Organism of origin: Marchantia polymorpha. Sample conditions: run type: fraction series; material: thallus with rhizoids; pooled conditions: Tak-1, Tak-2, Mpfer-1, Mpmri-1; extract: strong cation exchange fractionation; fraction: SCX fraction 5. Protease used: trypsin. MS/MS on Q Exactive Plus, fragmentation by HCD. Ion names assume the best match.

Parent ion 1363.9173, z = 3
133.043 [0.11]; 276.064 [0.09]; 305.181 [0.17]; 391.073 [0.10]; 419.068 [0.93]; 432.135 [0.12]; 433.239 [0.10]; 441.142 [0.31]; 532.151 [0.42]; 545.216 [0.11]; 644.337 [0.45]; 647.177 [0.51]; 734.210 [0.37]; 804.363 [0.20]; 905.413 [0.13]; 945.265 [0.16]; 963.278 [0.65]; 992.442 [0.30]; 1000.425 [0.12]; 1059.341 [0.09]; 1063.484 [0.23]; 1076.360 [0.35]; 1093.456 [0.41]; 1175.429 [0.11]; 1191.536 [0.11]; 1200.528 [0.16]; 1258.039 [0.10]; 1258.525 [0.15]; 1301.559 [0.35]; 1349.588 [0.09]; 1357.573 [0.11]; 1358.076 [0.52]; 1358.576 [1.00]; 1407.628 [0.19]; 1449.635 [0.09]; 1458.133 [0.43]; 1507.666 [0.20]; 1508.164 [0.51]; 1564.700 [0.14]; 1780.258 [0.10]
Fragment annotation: -
First choice: no reliable match